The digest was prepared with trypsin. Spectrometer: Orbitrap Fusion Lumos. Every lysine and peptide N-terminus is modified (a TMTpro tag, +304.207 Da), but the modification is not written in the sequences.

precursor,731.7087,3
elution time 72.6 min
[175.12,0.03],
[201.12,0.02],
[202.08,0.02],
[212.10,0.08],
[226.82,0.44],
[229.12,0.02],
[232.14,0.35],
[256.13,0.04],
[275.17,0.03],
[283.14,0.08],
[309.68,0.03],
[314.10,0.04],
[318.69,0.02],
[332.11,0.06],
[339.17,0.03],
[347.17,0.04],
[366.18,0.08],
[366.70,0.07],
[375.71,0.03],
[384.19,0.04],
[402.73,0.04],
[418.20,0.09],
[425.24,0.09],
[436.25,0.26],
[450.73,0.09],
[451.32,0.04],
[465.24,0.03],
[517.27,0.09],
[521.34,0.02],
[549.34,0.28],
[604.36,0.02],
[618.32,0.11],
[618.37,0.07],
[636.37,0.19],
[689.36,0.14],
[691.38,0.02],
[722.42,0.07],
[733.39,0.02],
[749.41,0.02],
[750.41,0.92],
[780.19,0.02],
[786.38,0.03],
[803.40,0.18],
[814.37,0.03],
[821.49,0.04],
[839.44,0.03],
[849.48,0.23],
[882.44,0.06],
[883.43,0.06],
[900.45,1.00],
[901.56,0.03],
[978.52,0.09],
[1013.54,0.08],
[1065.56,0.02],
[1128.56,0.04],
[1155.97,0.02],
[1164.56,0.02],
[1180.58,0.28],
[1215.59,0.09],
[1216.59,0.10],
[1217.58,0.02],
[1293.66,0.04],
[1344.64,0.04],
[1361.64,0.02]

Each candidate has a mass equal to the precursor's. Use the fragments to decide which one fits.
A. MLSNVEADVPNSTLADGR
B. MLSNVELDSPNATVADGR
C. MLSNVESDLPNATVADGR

The peptide is MLSNVESDLPNATVADGR (C).

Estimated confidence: 0.99
Marked peaks: y1 (175.12), y2 (232.14), y3 (347.17), y4 (418.20), y5 (517.27), y6 (618.32), y7 (689.36), y8 (803.40), y9 (900.45), y9++ (450.73), y10 (1013.54), y11 (1128.56), y12 (1215.59), y13 (1344.64), b1 (436.25), b2 (549.34), b3 (636.37), b4 (750.41), b5 (849.48), b6 (978.52), b7 (1065.56), b8 (1180.58), b9 (1293.66), y8-NH3 (786.38), y9-H2O (882.44), y9-NH3 (883.43), b3-H2O (618.37), a2 (521.34), a4 (722.42), a5 (821.49), internal LS (201.12), internal SN (202.08), internal PN (212.10), internal VE (229.12), internal PNA (283.14), internal ESD-H2O (314.10), internal ESD (332.11), internal PNAT (384.19), y12 M+1 (1216.59)